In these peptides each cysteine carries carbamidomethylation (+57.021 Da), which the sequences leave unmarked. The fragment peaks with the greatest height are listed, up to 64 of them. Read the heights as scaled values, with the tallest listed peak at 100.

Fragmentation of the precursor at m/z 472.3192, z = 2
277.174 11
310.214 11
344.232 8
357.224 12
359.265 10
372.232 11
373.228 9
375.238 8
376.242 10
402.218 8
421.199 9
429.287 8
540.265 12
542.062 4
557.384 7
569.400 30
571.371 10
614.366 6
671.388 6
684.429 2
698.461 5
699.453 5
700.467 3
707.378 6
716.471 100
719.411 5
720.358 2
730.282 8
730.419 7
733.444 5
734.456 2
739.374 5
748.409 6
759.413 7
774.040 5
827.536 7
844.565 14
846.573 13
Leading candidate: VKFPIVIK (prob. 99%)
PTMs: none
Elemental formula: C48H82N10O9
Mass error: -2.9 ppm
Cleavages seen: 4 of 7
Observed mass: 942.624 Da
Stretches of unproven order: P4-I5, V6-K8
Peak labels: y(3) (359.265), y(5) (569.400), y(6) (716.471), y(7) (844.565), b(3) (375.238), y(7)-NH3 (827.536), b(3)-H2O (357.224), int. PIV (310.214)

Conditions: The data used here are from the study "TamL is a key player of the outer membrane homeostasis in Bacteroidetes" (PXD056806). The sample is from Flavobacterium johnsoniae. Recorded for this sample: medium: CYE medium. The proteins were cleaved with trypsin. Mass spectrometer: timsTOF Pro.